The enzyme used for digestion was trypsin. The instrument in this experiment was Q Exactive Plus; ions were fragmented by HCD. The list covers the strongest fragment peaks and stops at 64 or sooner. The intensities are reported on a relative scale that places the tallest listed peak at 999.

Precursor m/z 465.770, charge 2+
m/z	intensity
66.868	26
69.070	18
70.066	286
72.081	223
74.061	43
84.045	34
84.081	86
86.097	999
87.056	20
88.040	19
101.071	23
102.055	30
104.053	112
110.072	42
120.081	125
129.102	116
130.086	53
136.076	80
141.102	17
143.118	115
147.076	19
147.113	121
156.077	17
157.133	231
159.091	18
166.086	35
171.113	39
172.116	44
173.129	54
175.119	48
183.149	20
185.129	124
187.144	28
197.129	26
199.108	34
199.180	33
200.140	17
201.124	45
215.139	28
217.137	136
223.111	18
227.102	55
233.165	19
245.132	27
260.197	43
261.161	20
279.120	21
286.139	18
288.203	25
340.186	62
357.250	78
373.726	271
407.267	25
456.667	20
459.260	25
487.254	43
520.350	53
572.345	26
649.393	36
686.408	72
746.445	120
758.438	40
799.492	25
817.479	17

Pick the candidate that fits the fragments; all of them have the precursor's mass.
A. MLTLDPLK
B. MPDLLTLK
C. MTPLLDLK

MLTLDPLK, option A.

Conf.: 0.99
Annotation:
ion	m/z
imm(P)	70.066
imm(T)	74.061
imm(K-17)	84.081
imm(L/I)	86.097
imm(D)	88.040
imm(M)	104.053
y1-18	129.102
y1-17	130.086
y1	147.113
int LT-28	187.144
int LT-18	197.129
int LT	215.139
a2	217.137
b2	245.132
y2	260.197
y3	357.250
b4	459.260
y6	686.408
y7	799.492